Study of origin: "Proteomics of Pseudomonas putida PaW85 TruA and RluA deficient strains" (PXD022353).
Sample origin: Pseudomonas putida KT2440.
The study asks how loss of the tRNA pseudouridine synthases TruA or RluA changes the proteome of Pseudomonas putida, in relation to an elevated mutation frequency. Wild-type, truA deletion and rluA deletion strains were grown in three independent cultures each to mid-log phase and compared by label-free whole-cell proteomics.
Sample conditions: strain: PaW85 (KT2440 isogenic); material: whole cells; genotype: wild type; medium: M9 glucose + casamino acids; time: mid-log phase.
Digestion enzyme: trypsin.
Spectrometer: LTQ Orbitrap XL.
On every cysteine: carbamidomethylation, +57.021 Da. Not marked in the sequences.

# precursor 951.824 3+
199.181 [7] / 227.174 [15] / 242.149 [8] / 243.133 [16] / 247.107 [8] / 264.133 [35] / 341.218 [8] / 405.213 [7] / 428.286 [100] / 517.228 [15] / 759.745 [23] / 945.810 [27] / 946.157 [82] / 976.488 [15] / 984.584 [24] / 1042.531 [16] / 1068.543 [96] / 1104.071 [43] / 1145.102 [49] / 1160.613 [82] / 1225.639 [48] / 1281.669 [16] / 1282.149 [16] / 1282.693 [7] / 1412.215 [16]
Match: QYLELAGQTLLEHSLDCFLGHPALK (prob. 45%); alternatively QYLELAGQTILEHSLDCFLGHPALK (prob. 45%)
The I/L forms fit the peaks equally well.
Annotation under the best match:
428.286 y4
1042.531 y9
1068.543 y19++
1104.071 y20++
1160.613 y21++
1281.669 y23++
405.213 b3
517.228 b4-NH3
264.133 a2
945.810 parent-H2O+++
946.157 parent-NH3+++
199.181 int LL-CO
227.174 int LL
242.149 int LAG
243.133 int LE